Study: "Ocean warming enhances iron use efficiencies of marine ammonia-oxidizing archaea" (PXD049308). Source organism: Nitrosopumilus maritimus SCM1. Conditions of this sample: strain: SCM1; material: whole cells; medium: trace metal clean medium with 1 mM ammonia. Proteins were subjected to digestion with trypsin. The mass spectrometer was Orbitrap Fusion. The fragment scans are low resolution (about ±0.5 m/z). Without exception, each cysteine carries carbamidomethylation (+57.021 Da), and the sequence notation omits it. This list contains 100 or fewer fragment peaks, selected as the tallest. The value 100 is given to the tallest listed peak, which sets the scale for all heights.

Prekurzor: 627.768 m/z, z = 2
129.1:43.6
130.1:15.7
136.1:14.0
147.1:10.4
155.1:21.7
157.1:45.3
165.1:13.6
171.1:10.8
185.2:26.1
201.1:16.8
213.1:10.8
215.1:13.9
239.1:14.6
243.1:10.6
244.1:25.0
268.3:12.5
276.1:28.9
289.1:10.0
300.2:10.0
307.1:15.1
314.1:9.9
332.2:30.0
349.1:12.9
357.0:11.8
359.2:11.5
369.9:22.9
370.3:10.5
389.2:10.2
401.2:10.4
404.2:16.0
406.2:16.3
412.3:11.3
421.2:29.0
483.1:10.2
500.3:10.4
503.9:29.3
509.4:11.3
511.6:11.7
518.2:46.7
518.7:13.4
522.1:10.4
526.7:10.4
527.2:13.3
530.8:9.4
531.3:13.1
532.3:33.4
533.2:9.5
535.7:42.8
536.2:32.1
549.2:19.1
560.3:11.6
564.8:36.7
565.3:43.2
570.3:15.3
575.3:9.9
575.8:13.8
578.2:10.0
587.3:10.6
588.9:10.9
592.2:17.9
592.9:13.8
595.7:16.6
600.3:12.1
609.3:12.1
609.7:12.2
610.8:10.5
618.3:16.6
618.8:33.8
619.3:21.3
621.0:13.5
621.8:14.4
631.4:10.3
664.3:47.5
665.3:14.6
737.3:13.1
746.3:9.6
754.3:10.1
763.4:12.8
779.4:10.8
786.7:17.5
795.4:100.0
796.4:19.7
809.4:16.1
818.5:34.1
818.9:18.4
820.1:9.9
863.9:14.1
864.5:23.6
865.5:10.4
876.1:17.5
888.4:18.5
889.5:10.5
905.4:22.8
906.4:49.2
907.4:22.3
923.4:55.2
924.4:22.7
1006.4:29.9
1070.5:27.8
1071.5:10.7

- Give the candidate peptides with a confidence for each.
  ALM[Oxidation]QMDQNCK
Match confidence: 99%

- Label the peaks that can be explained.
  {"y(1)": 147.1, "y(2)": 307.1, "y(3)": 421.2, "y(4)": 549.2, "y(5)": 664.3, "y(6)": 795.4, "y(7)": 923.4, "y(8)": 1070.5, "y(8) 2+": 535.7, "b(2)": 185.2, "b(3)": 332.2, "y(1)-H2O": 129.1, "y(3)-NH3": 404.2, "y(4)-H2O": 531.3, "y(7)-H2O": 905.4, "y(7)-NH3": 906.4, "a(2)": 157.1, "p-H2O 2+": 618.8, "y(5) M+1": 665.3, "y(6) M+1": 796.4, "y(7)-NH3 M+1": 907.4, "y(7) M+1": 924.4, "y(8) M+1": 1071.5}

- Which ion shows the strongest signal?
  m/z 795.4 is y(6): the last 6 residues (MDQNCK), charge 1+.

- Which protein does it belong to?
  Uncharacterized protein (Nmar_1061, A9A4H9), residues 241 to 250.

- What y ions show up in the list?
  y1, y2, y3, y4, y5, y6, y7 and y8.